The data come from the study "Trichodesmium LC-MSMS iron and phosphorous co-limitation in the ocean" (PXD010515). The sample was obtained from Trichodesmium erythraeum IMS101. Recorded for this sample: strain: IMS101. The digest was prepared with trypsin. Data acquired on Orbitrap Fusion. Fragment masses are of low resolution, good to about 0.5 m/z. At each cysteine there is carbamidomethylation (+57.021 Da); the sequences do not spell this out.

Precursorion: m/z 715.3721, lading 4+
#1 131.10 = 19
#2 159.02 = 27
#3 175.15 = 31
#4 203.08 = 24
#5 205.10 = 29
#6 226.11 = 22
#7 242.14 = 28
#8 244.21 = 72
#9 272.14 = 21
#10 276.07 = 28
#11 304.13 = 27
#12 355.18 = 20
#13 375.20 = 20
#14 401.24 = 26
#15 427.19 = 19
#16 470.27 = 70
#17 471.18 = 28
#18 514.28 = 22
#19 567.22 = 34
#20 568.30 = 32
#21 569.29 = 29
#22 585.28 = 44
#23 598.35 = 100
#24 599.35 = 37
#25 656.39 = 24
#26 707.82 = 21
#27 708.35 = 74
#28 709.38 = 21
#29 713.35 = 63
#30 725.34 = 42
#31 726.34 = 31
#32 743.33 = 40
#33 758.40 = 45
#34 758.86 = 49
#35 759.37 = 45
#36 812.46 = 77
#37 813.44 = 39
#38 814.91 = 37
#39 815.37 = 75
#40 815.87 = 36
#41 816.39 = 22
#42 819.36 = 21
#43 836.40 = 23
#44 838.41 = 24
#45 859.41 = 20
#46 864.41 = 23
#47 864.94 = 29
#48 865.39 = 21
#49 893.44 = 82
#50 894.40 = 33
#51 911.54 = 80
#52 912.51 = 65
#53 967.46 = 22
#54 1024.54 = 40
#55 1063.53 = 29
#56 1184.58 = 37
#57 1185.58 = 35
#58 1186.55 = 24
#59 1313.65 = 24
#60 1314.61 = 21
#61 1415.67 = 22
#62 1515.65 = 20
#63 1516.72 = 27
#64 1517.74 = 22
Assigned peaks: 244.21 = y(2) +PK, 470.27 = y(4) +PE, 598.35 = y(5) +K, 713.35 = y(6) +D, 812.46 = y(7) +V, 911.54 = y(8) +V, 1024.54 = y(9) +I, 1184.58 = y(10) +C, 1313.65 = y(11) +E, 707.82 = y(12)++ +T, 1515.65 = y(13) +T, 758.40 = y(13)++, 815.37 = y(14)++ +L, 864.94 = y(15)++ +V, 159.02 = b(2) +SA, 272.14 = b(3) +L, 514.28 = b(5) +QN, 585.28 = b(6) +A, 656.39 = b(7) +A, 743.33 = b(8) +S, 226.11 = y(2)-H2O, 355.18 = y(3)-H2O, 725.34 = b(8)-H2O, 967.46 = b(11)-NH3, 131.10 = a(2), 838.41 = b(9)-H2O or b(17)++, 471.18 = y(4) iso1, 599.35 = y(5) iso1, 813.44 = y(7) iso1, 1185.58 = y(10) iso1, 1314.61 = y(11) iso1
Possible identities:
1. SALQNAASIAGM[+15.9949]VLTTECIVVDKPEPK: 99%
Modifications: oxidation on M12 | Calculated monoisotopic mass: 2857.4565 Da | Precursor error: +1.0 ppm | Intensity explained: 54% | Bond coverage: 19 of 26 | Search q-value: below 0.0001 | Species: Trichodesmium erythraeum | Neutral mass: 2857.459 Da